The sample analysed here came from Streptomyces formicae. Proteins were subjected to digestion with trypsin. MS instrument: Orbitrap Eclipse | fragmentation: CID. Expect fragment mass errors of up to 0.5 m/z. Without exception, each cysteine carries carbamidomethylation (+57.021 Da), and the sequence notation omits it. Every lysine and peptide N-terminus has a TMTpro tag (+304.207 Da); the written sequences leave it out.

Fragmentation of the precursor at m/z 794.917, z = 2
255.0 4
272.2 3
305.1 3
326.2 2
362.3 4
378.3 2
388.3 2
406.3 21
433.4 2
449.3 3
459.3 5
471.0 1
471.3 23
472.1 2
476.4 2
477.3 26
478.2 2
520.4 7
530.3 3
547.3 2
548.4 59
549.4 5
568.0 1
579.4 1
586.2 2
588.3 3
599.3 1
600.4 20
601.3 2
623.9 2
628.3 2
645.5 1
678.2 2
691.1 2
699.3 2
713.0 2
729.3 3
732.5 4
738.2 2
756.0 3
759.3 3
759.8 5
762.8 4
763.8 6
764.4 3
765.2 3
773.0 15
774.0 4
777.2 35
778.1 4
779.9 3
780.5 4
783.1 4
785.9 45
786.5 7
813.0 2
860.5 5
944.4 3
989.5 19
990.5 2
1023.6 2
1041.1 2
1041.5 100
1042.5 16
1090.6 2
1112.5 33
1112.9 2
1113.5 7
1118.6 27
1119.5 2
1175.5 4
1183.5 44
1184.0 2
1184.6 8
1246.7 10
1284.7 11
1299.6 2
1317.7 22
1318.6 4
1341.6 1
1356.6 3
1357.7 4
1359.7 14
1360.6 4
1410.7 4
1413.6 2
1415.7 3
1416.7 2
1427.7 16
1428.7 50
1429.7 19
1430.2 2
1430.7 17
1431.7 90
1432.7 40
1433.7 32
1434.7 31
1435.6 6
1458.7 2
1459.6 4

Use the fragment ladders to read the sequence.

The precursor sits at m/z 794.917 with charge 2+, so the neutral mass is 1587.819 Da.

The y series goes from the C-terminus, and its starting value is water plus a proton (19.018):
y2 272.2: +253.2 = a gap, perhaps P + R
y? 471.3: +199.1 = a gap, perhaps A + Q
y? 600.4: +129.1 = E
y? 944.4: +344.0 = a gap (residues unknown)
y? 1041.5: +97.1 = P
y? 1112.5: +71.0 = A
y? 1183.5: +71.0 = A
Step from the final y ion to the whole peptide (MH+): 405.3 = T with the terminal +304.21

b fragments, read from the N-terminus, starting with one proton (1.007):
b1 406.3: +405.3 = T with the terminal +304.21
b2 477.3: +71.0 = A
b3 548.4: +71.1 = A
b5 732.5: +184.1 = a gap, perhaps A + L/I, or P + S
b6 860.5: +128.0 = Q
b7 989.5: +129.0 = E
b8 1118.6: +129.1 = E
b9 1175.5: +56.9 = G
b10 1246.7: +71.2 = A
b11 1317.7: +71.0 = A
Last b -> MH+ - H2O (whole peptide): 253.1 = a gap, perhaps P + R

The complement of y 944.4 lies 87.1 from b 732.5: S

Result: TAAPSQEEGAA<253.2>, incomplete where a mass is shown.

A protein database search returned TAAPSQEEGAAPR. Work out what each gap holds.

253.2 Da is PR, whose residues add up to 253.154.
Calculated mass 1587.818 Da; observed 1587.819 Da.

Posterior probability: 0.99
Identified fragments: y2 (272.2), a1 (378.3), b1 (406.3), a2 (449.3), b2-H2O (459.3), y5 (471.3), y5 iso1 (472.1), b2 (477.3), b2 iso1 (478.2), a3 (520.4), b3-H2O (530.3), b3 (548.4), b3 iso1 (549.4), y6 (600.4), y6 iso1 (601.3), b5 (732.5), precursor-H2O^2 (785.9), b6 (860.5), y9 (944.4), b7 (989.5), b7 iso1 (990.5), y10-H2O (1023.6), y10 (1041.5), y10 iso1 (1042.5), y11 (1112.5), b8 (1118.6), b8 iso1 (1119.5), b9 (1175.5), y12 (1183.5), b10 (1246.7), b11 (1317.7), b11 iso1 (1318.6)